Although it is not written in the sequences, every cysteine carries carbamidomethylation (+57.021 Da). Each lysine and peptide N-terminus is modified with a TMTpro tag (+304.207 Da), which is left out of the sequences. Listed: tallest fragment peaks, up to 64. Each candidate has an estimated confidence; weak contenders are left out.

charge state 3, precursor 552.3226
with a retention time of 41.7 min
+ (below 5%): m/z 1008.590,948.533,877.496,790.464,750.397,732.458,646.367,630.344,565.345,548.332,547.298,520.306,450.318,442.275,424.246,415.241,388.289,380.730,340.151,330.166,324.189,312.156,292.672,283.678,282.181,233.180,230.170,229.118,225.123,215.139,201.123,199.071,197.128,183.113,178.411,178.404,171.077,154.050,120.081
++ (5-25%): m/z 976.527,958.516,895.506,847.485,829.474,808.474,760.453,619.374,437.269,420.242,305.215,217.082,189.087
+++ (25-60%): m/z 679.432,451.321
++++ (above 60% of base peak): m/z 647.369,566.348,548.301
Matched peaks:
| m/z | ion |
|---|---|
| 647.369 | b3 |
| 548.301 | b2 |
| 566.348 | y2 |
| 451.321 | y1 |
| 679.432 | y3 |
| 895.506 | y5 |
| 760.453 | b4 |
| 619.374 | a3 |
| 420.242 | b1 |
| 829.474 | b5-H2O |
| 976.527 | b6 |
| 217.082 | internal SE |
| 189.087 | internal SE-CO |
| 847.485 | b5 |
| 808.474 | y4 |
| 958.516 | b6-H2O |
| 305.215 | intact tag |
| 183.113 | internal IS-H2O |
| 520.306 | a2 |
| 199.071 | internal SE-H2O |
| 201.123 | internal IS |
| 312.156 | internal ISE-H2O |
| 790.464 | y4-H2O |
| 732.458 | a4 |
| 877.496 | y5-H2O |
| 948.533 | a6 |
| 548.332 | y2-H2O |
| 330.166 | internal ISE |
| 630.344 | b3-NH3 |
| 1008.590 | y6 |
| 229.118 | internal LD |
| 283.678 | y2^2+ |
Top hit: DQVISELDK
ID confidence: firm
Mass error: +1.5 ppm
From protein: Disks large homolog 5 (DLG5, Q8TDM6)
Protein's organism: Homo sapiens

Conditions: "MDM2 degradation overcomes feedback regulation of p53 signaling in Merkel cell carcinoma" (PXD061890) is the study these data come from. Sample species: Homo sapiens. The enzyme used for digestion was trypsin. MS instrument: Orbitrap Fusion Lumos | fragmentation: HCD.